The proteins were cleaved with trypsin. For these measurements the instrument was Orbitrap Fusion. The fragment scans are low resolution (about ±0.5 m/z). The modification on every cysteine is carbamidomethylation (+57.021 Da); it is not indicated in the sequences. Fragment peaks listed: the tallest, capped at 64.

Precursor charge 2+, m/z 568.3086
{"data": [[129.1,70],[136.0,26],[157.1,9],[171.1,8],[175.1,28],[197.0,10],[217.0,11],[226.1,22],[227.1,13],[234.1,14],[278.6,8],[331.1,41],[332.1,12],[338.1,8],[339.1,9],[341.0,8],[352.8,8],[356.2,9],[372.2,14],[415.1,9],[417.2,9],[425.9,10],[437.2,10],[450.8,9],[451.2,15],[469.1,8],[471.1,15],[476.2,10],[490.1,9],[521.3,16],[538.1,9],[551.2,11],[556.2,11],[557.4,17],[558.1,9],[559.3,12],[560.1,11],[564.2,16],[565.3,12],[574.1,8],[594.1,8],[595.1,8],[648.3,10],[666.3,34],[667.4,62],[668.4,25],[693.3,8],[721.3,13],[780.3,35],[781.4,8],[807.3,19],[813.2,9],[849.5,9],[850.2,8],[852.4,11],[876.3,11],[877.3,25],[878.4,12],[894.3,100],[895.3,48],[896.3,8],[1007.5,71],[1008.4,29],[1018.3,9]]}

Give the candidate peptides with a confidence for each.
KLNSELFER 0.99

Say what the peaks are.
y1-H2O 157.1; y1 175.1; b3-H2O or y5-H2O++ 338.1; b3-NH3 339.1; b3 356.2; y3 451.2; prec-H2O++ 559.3; y4 564.2; b6-H2O 667.4; b6-H2O iso1 668.4; y5 693.3; y6 780.3; y6 iso1 781.4; y7 894.3; y7 iso1 895.3; y8 1007.5; y8 iso1 1008.4

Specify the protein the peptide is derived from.
peptidylprolyl isomerase (Tery_3559, Q10YN0), residues 229 to 237.

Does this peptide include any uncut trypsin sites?
Total missed: 1 (after K1).

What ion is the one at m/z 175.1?
The ion at m/z 175.1 is y1, corresponding to the last residue (R), charge 1+.